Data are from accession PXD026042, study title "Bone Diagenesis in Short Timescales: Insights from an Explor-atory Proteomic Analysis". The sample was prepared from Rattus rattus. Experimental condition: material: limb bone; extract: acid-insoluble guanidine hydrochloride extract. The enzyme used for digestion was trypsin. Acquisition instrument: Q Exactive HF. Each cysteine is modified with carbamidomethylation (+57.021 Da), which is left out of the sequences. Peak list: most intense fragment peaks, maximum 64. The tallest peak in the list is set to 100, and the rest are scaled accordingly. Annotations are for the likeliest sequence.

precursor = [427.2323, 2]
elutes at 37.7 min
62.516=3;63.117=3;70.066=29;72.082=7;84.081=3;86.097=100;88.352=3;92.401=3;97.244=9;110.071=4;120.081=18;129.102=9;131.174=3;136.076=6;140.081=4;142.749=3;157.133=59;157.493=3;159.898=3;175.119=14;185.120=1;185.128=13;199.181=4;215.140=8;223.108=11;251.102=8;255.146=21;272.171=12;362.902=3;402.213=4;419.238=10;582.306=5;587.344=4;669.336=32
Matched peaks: 175.119 = y1; 272.171 = y2; 419.238 = y3; 582.306 = y4; 669.336 = y5; 185.128 = b2; 255.146 = y2-NH3; 402.213 = y3-NH3; 157.133 = a2; 223.108 = int SY-CO; 251.102 = int SY; 70.066 = Imm-P; 86.097 = Imm-L/I; 120.081 = Imm-F; 136.076 = Imm-Y
Top candidate: ALSYFPR, near certain, 98%
Elemental formula: C41H60N10O10; Precursor mass error: +0.8 ppm; Share of listed intensity explained: 81%; Bonds covered: 5 of 6; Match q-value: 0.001; From protein: Olfactomedin-like protein 3 (Olfml3, B0BNI5); Position in protein: 361-367; Measured neutral mass: 852.450 Da; Specificity: one end was not made by the enzyme; Order not shown by the fragments: A1-L2